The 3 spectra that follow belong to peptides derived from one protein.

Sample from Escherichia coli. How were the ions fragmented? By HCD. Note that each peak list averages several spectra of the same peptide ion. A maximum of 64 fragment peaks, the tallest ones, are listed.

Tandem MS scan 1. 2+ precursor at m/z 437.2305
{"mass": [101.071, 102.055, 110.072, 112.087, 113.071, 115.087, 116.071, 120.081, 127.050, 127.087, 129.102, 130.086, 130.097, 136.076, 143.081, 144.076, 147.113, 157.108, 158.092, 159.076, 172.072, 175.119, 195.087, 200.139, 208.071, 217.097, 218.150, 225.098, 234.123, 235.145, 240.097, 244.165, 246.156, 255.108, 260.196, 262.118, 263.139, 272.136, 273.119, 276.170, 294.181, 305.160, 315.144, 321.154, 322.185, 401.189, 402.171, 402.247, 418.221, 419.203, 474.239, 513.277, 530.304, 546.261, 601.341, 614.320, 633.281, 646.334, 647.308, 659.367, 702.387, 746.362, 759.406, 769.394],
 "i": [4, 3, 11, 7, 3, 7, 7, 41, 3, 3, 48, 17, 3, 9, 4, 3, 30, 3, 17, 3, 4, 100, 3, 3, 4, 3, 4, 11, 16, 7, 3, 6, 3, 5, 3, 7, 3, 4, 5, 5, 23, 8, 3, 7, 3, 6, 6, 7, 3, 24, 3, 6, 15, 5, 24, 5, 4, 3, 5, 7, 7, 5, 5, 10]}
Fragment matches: 101.071 = immonium Q; 112.087 = immonium R-NH3; 144.076 = a2; 157.108 = y1-H2O; 158.092 = y1-NH3; 172.072 = b2; 175.119 = y1; 255.108 = b3-H2O; 273.119 = b3; 402.247 = y3; 513.277 = y4-NH3; 530.304 = y4; 601.341 = y5; 702.387 = y6; 759.406 = y7
Match: NGTAQNIR - 0.99

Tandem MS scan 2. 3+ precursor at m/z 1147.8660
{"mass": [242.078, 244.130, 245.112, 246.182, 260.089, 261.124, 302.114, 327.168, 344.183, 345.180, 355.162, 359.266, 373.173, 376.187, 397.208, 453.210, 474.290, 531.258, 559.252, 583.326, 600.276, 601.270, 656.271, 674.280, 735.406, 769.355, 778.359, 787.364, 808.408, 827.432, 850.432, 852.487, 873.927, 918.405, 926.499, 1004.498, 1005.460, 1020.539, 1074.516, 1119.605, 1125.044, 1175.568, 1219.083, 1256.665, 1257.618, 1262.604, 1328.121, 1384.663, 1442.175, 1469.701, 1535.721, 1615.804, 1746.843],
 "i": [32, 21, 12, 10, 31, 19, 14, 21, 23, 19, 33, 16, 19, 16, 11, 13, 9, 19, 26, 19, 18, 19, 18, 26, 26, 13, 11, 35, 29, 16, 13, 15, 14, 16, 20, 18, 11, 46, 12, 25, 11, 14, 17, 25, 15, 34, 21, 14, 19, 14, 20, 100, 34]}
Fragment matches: 242.078 = b3-H2O; 246.182 = y2; 260.089 = b3; 302.114 = internal WD; 345.180 = a4; 355.162 = b4-H2O; 359.266 = y3; 373.173 = b4; 376.187 = internal FDL; 474.290 = y4; 531.258 = a5; 559.252 = b5; 656.271 = b6-H2O; 674.280 = b6; 735.406 = y6; 769.355 = b7-H2O; 787.364 = b7; 808.408 = y14++; 850.432 = y7; 873.927 = y15++; 918.405 = b8; 1020.539 = y9; 1074.516 = y19++; 1119.605 = y10; 1125.044 = y20++; 1175.568 = y21++; 1219.083 = y22++; 1256.665 = y11; 1262.604 = y23++; 1328.121 = y24++; 1384.663 = y25++; 1442.175 = y26++; 1615.804 = y14; 1746.843 = y15
Match: N[+0.9840]GSLWDLMSSTTTSNVMPMMHVGLDNFDLVK - 0.99

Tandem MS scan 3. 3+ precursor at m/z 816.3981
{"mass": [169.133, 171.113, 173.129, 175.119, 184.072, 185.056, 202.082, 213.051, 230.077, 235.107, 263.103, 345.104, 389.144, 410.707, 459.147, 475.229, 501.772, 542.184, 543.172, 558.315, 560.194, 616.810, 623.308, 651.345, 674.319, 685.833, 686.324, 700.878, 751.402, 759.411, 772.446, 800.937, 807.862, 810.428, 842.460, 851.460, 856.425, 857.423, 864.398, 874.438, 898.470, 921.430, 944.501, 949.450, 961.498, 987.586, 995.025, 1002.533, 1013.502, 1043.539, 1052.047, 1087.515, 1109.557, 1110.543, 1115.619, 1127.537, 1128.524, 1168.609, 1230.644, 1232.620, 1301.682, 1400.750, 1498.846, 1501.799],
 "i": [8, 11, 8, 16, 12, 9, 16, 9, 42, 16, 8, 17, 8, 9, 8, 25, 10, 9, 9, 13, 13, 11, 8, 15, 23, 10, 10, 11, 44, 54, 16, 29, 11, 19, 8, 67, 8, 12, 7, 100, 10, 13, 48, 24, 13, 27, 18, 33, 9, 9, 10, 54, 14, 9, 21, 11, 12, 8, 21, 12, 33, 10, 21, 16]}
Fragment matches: 171.113 = internal VA; 175.119 = y1; 202.082 = a2; 213.051 = b2-NH3; 230.077 = b2; 345.104 = b3; 459.147 = b4; 501.772 = y9++; 542.184 = b5-H2O; 543.172 = b5-NH3; 558.315 = y10++; 560.194 = b5; 651.345 = y12++; 700.878 = y13++; 751.402 = y14++; 759.411 = y7; 800.937 = y15++; 842.460 = y16-H2O++; 851.460 = y16++; 856.425 = y8-H2O; 864.398 = b16-H2O++; 874.438 = y8; 944.501 = y17++; 995.025 = y18++; 1002.533 = y9; 1043.539 = y19-NH3++; 1052.047 = y19++; 1109.557 = y20++; 1115.619 = y10; 1230.644 = y11; 1301.682 = y12; 1400.750 = y13; 1501.799 = y14
Match: NDDNTWTVTVADLKN[+0.9840]GTAQNIR - 0.99

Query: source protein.
Malate:quinone oxidoreductase (mqo, P33940).

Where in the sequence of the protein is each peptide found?
NDDNTWTVTVADLKNGTAQNIR (239-260), NGTAQNIR (253-260), NGSLWDLMSSTTTSNVMPMMHVGLDNFDLVK (354-384).

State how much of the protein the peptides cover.
Covered residues: 53/548 (10%).